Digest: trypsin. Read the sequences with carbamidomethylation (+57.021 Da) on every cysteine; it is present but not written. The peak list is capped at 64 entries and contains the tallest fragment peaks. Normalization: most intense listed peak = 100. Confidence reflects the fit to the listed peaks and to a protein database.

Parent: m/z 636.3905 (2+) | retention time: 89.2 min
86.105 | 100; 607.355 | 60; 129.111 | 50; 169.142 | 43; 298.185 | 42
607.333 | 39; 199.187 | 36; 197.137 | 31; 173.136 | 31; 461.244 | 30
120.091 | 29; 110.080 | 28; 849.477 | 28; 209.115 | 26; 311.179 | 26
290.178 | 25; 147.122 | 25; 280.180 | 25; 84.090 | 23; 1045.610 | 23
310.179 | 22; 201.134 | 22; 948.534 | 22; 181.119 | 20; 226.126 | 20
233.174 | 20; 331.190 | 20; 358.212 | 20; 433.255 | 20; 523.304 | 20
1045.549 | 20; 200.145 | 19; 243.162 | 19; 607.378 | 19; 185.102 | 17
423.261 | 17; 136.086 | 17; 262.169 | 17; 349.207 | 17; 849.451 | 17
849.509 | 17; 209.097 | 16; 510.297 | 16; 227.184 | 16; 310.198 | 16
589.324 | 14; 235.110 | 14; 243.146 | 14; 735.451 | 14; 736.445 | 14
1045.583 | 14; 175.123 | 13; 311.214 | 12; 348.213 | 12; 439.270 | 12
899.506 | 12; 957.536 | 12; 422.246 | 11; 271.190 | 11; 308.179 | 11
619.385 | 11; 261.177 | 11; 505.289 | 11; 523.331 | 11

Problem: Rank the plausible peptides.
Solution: LLPVNKPSLYK
Estimated confidence: 0.99
Alternative assignments: n/a

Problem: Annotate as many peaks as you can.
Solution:
* 310.179 = y2
* 423.261 = y3
* 510.297 = y4
* 523.304 = y9 2+
* 589.324 = y5-H2O
* 607.355 = y5
* 735.451 = y6
* 849.477 = y7
* 849.509 = b8
* 948.534 = y8
* 1045.610 = y9

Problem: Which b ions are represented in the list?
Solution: b8.

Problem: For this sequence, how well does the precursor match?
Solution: Error +1.2 ppm vs. calculated m/z 636.3897.

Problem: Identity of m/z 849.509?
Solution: m/z 849.509: b8, the first 8 residues (LLPVNKPS), charge 1+.